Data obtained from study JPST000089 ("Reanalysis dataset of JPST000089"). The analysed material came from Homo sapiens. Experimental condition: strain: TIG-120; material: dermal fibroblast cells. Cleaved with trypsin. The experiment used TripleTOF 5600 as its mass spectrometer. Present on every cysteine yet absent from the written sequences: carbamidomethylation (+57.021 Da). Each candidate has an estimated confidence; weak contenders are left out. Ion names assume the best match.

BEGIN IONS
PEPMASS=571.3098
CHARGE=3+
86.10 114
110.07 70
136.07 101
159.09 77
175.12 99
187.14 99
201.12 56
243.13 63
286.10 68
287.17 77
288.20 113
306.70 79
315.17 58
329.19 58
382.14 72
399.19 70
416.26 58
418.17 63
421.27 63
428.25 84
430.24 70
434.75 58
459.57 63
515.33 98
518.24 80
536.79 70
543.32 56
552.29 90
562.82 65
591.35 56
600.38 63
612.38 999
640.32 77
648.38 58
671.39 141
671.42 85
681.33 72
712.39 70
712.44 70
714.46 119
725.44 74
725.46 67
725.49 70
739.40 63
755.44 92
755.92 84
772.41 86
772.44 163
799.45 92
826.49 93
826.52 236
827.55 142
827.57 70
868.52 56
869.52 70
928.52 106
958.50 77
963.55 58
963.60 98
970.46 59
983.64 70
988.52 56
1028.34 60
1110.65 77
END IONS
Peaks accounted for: 86.10 = immonium L/I, 110.07 = immonium H, 175.12 = y1, 306.70 = y5²⁺, 416.26 = y3, 515.33 = y4, 591.35 = y10²⁺, 612.38 = y5, 712.39 = y12²⁺, 725.46 = y6, 755.92 = y13²⁺, 799.45 = y14²⁺, 826.52 = y7, 1110.65 = y9
Candidate peptides:
#1 GGSSEIAFHTIPVIQR | 0.99
Modified residues: none | Chemical formula: C76H122N22O23 | Precursor mass error: +1.3 ppm | Cleavages seen: 11 of 15 | Source protein: All-trans-retinol 13,14-reductase (RETSAT, Q6NUM9) | Organism: Homo sapiens | Neutral mass: 1710.908 Da | Order taken from the database: E5-I6, F8-H9, I14-Q15